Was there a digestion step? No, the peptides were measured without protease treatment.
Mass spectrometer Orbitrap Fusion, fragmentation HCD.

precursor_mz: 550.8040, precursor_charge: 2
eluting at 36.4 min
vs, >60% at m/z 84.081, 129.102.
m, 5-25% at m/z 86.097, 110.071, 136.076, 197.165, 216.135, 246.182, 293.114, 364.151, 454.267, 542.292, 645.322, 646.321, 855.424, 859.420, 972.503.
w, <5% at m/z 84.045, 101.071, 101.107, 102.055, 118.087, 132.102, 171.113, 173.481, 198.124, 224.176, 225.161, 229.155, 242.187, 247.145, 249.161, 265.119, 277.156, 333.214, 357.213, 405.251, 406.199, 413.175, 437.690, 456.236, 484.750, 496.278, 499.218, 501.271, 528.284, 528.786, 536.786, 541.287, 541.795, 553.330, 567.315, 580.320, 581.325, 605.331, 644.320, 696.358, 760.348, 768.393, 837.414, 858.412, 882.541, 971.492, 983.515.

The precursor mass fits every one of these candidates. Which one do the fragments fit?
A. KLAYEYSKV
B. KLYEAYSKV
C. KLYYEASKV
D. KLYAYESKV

B. Ion types: b and y; matched: 11 for A, 14 for B, 11 for C and 11 for D.

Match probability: 0.99
Fragment matches:
84.045 → immonium E-H2O
84.081 → immonium K-NH3
86.097 → immonium L/I
101.107 → a1
102.055 → immonium E
118.087 → y1
136.076 → immonium Y
224.176 → b2-H2O
225.161 → b2-NH3
229.155 → y2-NH3
242.187 → b2
246.182 → y2
333.214 → y3
364.151 → internal-YEA
405.251 → b3
406.199 → internal-LYE
496.278 → y4
541.795 → parent-H2O(2+)
542.292 → parent-NH3(2+)
567.315 → y5
605.331 → b5
696.358 → y6
768.393 → b6
837.414 → b7-H2O
855.424 → b7
859.420 → y7
972.503 → y8
983.515 → b8